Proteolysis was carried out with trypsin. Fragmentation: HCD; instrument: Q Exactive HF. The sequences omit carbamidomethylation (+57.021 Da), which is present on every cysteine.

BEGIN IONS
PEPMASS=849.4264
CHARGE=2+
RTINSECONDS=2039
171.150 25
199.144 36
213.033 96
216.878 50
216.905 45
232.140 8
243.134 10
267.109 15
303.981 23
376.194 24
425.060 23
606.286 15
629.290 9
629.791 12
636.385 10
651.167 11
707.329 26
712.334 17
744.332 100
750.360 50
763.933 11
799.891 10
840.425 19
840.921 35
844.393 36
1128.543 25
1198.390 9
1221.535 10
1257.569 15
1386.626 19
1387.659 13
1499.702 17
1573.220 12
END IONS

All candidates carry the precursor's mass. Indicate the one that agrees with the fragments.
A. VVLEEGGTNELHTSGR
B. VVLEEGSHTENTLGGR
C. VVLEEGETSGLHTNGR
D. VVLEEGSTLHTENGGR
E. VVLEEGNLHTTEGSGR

Choice E (VVLEEGNLHTTEGSGR). The b and y ion matches total 9 for A, 9 for B, 9 for C, 9 for D and 13 for E.

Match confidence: very strong
Peak assignments:
171.15 → a2
199.14 → b2
232.14 → y2
243.13 → int. LE
376.19 → y4
606.29 → y6
629.29 → y12^2
629.79 → y12^2 iso1
707.33 → y7
750.36 → y14^2
799.89 → y15^2
840.43 → precursor-H2O^2
840.92 → precursor-NH3^2
844.39 → y8
1128.54 → y11
1257.57 → y12
1386.63 → y13
1499.70 → y14